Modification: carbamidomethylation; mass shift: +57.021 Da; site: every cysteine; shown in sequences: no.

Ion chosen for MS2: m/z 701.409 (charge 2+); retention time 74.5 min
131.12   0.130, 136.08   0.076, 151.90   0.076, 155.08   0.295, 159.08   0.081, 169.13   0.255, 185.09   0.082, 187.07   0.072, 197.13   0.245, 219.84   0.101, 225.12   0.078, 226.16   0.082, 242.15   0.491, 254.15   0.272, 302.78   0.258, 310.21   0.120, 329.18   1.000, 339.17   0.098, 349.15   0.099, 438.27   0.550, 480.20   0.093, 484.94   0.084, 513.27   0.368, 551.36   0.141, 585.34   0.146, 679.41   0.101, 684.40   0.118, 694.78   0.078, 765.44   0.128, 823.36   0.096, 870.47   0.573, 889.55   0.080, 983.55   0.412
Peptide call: LQPVLQPLPSPGVG (confidence 0.90)
Mods: none | Formula: C65H108N16O18 | Theoretical neutral mass: 1400.8028 Da | Intensity explained: 61% | Bonds covered: 6 of 13 | From protein: Collagen alpha-3(VI) chain (COL6A3, P12111) | Residues: 1216-1229 | Measured neutral mass: 1400.803 Da | Cleavage: one end was not made by the enzyme
Annotated peaks:
131.12   0.130 "?", 136.08   0.076 "?", 151.90   0.076 "?", 155.08   0.295 "int PG", 159.08   0.081 "?", 169.13   0.255 "int PV-CO", 185.09   0.082 "int PS", 187.07   0.072 "?", 197.13   0.245 "int PV", 219.84   0.101 "?", 225.12   0.078 "b2-NH3", 226.16   0.082 "?", 242.15   0.491 "b2", 254.15   0.272 "int PGV", 302.78   0.258 "?", 310.21   0.120 "int PVL", 329.18   1.000 "y4", 339.17   0.098 "int PSPG", 349.15   0.099 "?", 438.27   0.550 "b4", 480.20   0.093 "?", 484.94   0.084 "?", 513.27   0.368 "y6", 551.36   0.141 "b5", 585.34   0.146 "?", 679.41   0.101 "b6", 684.40   0.118 "?", 694.78   0.078 "?", 765.44   0.128 "?", 823.36   0.096 "?", 870.47   0.573 "?", 889.55   0.080 "b8", 983.55   0.412 "?"

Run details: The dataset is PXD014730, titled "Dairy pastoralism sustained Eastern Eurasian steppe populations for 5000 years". The biological source of the sample is Homo sapiens. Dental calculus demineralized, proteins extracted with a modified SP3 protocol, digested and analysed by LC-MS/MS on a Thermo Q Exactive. Conditions of this sample: material: dental calculus; extract: demineralized, SP3 protein extraction. Digested with trypsin. The instrument used was Q Exactive.